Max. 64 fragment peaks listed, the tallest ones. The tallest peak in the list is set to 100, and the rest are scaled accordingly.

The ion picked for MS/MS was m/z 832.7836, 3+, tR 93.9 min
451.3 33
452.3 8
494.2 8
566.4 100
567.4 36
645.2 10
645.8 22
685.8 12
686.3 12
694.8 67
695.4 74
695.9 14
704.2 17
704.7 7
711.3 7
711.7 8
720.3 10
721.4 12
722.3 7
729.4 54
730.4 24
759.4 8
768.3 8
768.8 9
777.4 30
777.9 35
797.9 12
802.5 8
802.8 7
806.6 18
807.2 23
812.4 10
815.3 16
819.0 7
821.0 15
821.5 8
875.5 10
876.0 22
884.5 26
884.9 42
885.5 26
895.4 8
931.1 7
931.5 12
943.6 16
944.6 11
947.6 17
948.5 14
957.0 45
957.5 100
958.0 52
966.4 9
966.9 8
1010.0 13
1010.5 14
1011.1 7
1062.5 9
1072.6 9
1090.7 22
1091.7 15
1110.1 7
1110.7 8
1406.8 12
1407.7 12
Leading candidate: (tmtpro)-TDAELLDSGTVFLTYDK(tmtpro)
Certainty: high
Calculated monoisotopic mass: 2495.3292 Da
Precursor mass error: -0.1 ppm
Bonds covered: 8 of 16
Organism: Streptomyces formicae
Neutral mass: 2495.329 Da
Order not fixed by the main ion series: T1-E4, S8-V11, L13-T14
Explained peaks: 451.3 is y1+, 452.3 is y1+ isotope, 566.4 is y2+, 567.4 is y2+ isotope, 694.8 is b11-H2O++, 704.2 is b11++, 711.3 is y3-H2O+, 721.4 is b4+, 729.4 is y3+, 730.4 is y3+ isotope, 768.3 is b12-H2O++, 777.9 is b12++, 875.5 is b14-H2O++, 884.9 is b14++, 943.6 is y5+, 944.6 is y5+ isotope, 947.6 is b6+, 957.0 is b15-H2O++, 1062.5 is b7+, 1072.6 is y6-H2O+, 1090.7 is y6+, 1091.7 is y6+ isotope, 1406.8 is b11+, 1407.7 is b11+ isotope

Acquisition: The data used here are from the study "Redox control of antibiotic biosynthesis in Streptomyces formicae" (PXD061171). Organism: Streptomyces formicae. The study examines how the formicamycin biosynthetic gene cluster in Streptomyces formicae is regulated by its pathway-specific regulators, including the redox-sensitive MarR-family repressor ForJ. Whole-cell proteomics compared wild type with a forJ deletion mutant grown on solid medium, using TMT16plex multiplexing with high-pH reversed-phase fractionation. Biomass from SFM agar (5 days, cellophane) lysed in SDS, chloroform/methanol precipitation, trypsin digestion in SDC, TMT16plex labelling, pooled, high-pH reversed-phase fractionation, LC-MS/MS on Orbitrap Eclipse. Conditions of this sample: material: whole-cell biomass; medium: SFM agar; time: 5 days growth. Protease used: trypsin. For these measurements the instrument was Orbitrap Eclipse and fragmentation was done by CID. Expect fragment mass errors of up to 0.5 m/z.